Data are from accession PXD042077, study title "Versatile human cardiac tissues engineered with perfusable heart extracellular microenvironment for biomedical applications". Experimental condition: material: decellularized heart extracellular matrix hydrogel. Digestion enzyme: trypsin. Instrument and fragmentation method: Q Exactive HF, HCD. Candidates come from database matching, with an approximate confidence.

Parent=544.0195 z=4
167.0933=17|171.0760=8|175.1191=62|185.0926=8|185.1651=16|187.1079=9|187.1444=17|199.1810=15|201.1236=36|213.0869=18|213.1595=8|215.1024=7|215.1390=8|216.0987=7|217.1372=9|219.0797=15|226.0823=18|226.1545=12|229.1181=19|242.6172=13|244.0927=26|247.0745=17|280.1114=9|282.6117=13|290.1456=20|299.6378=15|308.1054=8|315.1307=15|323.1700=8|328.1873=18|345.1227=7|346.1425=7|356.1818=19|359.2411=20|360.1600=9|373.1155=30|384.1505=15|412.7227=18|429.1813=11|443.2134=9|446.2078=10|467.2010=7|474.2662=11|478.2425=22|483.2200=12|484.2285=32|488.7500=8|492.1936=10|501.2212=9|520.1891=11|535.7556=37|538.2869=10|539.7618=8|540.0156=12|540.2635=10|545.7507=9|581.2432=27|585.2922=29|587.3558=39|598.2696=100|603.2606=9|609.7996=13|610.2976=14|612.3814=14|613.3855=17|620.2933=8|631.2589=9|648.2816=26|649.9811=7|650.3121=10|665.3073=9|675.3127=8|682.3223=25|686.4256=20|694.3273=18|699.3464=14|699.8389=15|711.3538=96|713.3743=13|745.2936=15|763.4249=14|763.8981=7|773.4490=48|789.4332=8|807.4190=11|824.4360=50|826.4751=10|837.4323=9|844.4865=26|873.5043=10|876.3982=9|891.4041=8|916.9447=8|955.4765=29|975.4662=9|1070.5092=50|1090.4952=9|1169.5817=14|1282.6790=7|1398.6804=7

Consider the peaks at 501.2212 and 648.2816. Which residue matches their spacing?
The observed gap, 147.0604, agrees with the residue mass of phenylalanine (F), 147.0684.

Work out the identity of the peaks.
y1 +R 175.1191, y2 +D 290.1456, y3 +H(+57.02) 484.2285, y3++ 242.6172, y4 +N 598.2696, y4++ 299.6378, y5 +L 711.3538, y5++ 356.1818, y6 +L 824.4360, y6++ 412.7227, y7 +M 955.4765, y7++ 478.2425, y8 +D 1070.5092, y8++ 535.7556, y9 +V 1169.5817, y9++ 585.2922, y11++ +DL 699.3464, y14++ +C(+57.02)FK 916.9447, y15+++ +D 649.9811, y16+++ +P 682.3223, b2 +KP 226.1545, b4 +DC(+57.02) 501.2212, b5 +F 648.2816, b7 +KD 891.4041, b7++ 446.2078, b10++ +LVD 609.7996, b11++ +M 675.3127, y3-NH3 467.2010, y4-NH3 581.2432, y5-NH3 694.3273, y6-NH3 807.4190, b3-H2O 323.1700, b5-NH3 631.2589, parent-NH3++++ 539.7618, internal-PD-CO 185.0926, internal-LV-CO 185.1651, internal-VD-CO 187.1079, internal-DL-CO 201.1236, internal-PD 213.0869, internal-LV 213.1595, internal-VD 215.1024, internal-DM-CO 219.0797, internal-DL 229.1181, internal-DM 247.0745, internal-C(+57.02)F-CO 280.1114, internal-C(+57.02)F 308.1054, internal-DLV 328.1873, internal-VDM 346.1425, internal-DML 360.1600, internal-PDC(+57.02) 373.1155, internal-DLVD 443.2134, internal-PDC(+57.02)F 520.1891, parent-NH3++++ isotope 540.0156, parent-NH3++++ 2nd isotope 540.2635, b10++ isotope 610.2976, y15+++ isotope 650.3121

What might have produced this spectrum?
KPDC(+57.02)FKDLVDMLLNH(+57.02)DR
Confidence: 0.90
Also possible: n/a

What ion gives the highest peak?
Ion: y4. m/z: 598.2696. Corresponds to the last 4 residues (NHDR), charge 1+.

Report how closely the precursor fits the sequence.
Expected m/z 544.0187; deviation +1.5 ppm.